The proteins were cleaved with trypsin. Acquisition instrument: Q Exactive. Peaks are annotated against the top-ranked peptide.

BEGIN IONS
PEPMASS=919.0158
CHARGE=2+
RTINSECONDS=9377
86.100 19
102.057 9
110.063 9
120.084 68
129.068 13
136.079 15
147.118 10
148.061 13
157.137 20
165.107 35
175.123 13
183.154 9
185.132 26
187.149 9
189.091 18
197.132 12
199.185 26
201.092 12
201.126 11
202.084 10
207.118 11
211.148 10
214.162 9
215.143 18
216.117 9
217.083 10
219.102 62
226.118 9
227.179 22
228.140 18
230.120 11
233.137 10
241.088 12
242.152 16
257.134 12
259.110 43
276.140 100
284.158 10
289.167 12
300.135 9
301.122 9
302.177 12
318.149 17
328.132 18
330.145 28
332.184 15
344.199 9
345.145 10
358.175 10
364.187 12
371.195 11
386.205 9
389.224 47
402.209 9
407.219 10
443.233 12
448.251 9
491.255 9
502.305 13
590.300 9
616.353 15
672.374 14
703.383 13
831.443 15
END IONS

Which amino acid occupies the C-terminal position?
Residue: glutamate (E).

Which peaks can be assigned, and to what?
148.061 y1 +E, 219.102 y2 +A, 332.184 y3 +L, 276.140 b2 +FQ, 389.224 b3 +I, 502.305 b4 +L, 616.353 b5 +N, 703.383 b6 +S, 831.443 b7 +Q, 201.092 y2-H2O, 259.110 b2-NH3, 120.084 a1, 284.158 STL-H2O internal, 302.177 STL internal, 330.145 NSQ internal, 443.233 LNSQ internal, 86.100 imm(L/I), 102.057 imm(E)

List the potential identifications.
FQILNSQFSTLLILAE
Conf.: very strong, 99%
Also possible: none

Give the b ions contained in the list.
b2, b3, b4, b5, b6 and b7.